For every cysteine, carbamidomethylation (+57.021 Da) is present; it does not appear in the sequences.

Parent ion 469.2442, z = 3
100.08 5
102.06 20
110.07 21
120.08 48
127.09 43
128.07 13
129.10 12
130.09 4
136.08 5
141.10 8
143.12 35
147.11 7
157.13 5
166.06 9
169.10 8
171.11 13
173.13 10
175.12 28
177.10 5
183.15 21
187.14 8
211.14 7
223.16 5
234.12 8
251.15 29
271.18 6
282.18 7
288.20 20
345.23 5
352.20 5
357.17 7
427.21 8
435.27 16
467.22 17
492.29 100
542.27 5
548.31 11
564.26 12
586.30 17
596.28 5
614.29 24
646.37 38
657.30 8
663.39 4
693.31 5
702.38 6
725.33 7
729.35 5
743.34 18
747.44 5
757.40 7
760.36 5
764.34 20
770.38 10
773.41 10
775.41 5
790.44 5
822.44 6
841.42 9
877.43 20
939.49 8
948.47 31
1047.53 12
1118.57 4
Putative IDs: {"IHTDFEK(+43.01)GFIR": "90%"}
Formula: C64H96N18O18 | Explained intensity: 49% | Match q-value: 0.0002 | Measured neutral mass: 1404.711 Da
Identified fragments: {"102.06": "imm(E)", "110.07": "imm(H)", "120.08": "imm(F)", "175.12": "y1", "223.16": "a2", "251.15": "b2", "271.18": "y2-NH3", "288.20": "y2", "352.20": "b3", "435.27": "y3", "467.22": "b4", "492.29": "y4", "586.30": "a5", "596.28": "b5-H2O", "614.29": "b5", "646.37": "y5-NH3", "663.39": "y5", "725.33": "b6-H2O", "743.34": "b6", "775.41": "y6-NH3"}

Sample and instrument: Material from Enterobacter cloacae was analysed. The sample: strain: ATCC 23355; material: cell lysate; extract: streptavidin enrichment of click-labelled proteins. Protease used: trypsin. Acquisition instrument: Q Exactive Plus. The peak lists were processed by MaxQuant, which moves fragments of known charge to their 1+ m/z.